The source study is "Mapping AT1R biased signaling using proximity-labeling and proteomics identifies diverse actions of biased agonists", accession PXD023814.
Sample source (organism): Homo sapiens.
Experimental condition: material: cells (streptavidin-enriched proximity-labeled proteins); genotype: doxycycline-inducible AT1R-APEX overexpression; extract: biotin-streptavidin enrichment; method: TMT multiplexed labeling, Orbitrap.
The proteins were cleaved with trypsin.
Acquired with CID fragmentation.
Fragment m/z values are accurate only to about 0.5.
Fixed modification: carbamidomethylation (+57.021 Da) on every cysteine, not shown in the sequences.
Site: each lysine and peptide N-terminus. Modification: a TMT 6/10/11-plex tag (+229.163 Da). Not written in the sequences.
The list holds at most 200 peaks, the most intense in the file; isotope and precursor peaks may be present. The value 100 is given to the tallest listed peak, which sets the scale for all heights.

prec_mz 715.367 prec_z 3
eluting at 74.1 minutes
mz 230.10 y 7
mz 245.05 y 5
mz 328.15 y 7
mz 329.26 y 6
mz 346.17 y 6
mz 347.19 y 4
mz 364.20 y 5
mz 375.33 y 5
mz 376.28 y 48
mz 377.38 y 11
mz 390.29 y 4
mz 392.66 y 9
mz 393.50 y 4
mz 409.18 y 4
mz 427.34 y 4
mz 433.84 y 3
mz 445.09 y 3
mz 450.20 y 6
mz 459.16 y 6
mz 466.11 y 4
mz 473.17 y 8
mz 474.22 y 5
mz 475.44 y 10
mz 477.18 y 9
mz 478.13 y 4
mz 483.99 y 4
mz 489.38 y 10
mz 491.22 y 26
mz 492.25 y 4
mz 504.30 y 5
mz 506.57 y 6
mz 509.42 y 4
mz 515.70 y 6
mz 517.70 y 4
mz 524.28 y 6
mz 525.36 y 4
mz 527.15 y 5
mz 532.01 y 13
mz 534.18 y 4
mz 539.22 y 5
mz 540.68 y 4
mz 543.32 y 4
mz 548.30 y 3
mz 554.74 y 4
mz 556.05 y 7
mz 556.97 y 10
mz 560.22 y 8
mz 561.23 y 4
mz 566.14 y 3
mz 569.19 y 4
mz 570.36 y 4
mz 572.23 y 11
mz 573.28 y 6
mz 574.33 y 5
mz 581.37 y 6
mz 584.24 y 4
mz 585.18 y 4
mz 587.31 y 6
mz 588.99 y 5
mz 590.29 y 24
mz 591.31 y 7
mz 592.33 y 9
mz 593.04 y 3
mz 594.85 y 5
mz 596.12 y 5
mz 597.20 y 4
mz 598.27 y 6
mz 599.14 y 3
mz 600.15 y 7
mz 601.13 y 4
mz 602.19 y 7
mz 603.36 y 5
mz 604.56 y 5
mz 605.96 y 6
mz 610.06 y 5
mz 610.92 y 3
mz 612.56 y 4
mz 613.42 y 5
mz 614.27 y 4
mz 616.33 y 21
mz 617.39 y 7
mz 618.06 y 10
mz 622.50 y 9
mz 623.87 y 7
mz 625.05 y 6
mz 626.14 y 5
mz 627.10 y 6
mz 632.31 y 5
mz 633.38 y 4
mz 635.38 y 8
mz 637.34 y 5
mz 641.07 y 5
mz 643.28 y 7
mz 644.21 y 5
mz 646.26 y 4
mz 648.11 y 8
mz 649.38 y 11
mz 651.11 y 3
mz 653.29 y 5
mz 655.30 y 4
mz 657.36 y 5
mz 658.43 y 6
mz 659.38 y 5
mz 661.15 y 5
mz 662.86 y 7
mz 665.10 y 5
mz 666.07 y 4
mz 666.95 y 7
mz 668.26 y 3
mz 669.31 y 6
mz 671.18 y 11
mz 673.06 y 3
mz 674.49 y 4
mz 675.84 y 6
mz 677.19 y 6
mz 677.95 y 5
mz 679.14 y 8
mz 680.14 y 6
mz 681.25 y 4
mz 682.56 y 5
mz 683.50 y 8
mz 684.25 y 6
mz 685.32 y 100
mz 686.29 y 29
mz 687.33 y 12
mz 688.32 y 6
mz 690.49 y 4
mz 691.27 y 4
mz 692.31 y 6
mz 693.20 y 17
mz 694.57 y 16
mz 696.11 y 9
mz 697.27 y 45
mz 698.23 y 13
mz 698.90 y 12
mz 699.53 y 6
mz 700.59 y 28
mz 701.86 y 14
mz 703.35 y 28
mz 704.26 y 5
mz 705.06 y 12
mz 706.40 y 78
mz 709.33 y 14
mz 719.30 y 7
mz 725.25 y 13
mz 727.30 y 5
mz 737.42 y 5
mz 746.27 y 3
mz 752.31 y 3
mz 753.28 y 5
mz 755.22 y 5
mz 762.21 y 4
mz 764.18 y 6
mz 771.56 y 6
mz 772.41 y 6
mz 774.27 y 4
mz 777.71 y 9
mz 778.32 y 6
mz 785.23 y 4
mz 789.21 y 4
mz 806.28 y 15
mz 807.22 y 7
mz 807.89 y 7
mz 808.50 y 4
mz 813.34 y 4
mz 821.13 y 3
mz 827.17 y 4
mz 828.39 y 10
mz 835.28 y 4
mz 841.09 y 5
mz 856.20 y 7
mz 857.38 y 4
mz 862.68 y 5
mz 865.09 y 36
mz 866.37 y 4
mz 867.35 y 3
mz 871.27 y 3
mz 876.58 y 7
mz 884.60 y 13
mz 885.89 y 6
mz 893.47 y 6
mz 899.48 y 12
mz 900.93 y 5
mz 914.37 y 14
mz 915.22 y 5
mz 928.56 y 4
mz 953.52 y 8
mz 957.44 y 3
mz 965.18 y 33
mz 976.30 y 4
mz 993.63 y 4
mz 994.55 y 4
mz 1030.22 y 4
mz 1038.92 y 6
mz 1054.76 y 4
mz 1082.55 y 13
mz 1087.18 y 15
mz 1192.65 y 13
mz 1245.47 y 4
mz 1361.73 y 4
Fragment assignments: 376.28 (y(1)), 491.22 (y(2)), 590.29 (y(3)), 727.30 (y(4)), 392.66 (y(5)++), 899.48 (y(6)), 532.01 (y(7)++), 693.20 (b(4)), 806.28 (b(5)), 953.52 (b(6)), 1082.55 (b(7)), 1245.47 (b(8)), 777.71 (b(11)++), 572.23 (y(3)-H2O), 377.38 (y(1) isotope), 492.25 (y(2) isotope), 591.31 (y(3) isotope), 807.22 (b(5) isotope)
Potential peptides:
1. NMFALFEYN(deam)GHVDK 98%
Calculated mass: 2143.0814 Da; Bonds covered: 10 of 13; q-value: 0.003; Taxon: Homo sapiens; Stretches of unproven order: N1-A4